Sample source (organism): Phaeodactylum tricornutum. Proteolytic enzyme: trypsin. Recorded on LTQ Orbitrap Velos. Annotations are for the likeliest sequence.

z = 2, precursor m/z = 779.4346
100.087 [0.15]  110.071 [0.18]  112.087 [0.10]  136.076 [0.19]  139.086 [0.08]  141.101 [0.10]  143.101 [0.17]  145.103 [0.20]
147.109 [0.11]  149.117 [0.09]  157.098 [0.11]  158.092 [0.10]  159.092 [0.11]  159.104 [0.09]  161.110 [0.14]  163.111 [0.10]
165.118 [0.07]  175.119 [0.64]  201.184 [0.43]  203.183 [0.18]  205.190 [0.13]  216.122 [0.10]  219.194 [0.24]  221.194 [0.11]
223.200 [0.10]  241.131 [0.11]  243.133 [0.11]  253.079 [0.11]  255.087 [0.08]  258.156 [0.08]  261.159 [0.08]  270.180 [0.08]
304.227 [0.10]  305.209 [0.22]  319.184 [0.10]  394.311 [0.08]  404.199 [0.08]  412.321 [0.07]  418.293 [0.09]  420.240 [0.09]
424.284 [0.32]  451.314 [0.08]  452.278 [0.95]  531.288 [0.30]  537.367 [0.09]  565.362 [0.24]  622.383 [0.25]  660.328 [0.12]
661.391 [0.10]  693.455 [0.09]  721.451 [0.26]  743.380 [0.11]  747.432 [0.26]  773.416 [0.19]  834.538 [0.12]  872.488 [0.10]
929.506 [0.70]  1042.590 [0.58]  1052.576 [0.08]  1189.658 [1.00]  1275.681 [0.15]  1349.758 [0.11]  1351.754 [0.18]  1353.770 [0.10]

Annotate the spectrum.
y1 175.119; b1 452.278; b2 565.362; b3 622.383; b4 721.451; b5 834.538; y1-NH3 158.092; y2-CH4SO 258.156; y5-CH4SO 531.288; y6-CH4SO 660.328; y7-CH4SO 773.416; y9-CH4SO 929.506; y10-CH4SO 1042.590; a1 424.284; a2 537.367; a4 693.455; precursor-CH4SO(2+) 747.432; internal IGV 270.180; immonium R-NH3 112.087; intact tag 305.209

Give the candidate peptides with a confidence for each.
#1 (itraq8)-FIGVLESSVM(ox)R (prob. 99%)

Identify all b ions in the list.
b1, b2, b3, b4 and b5.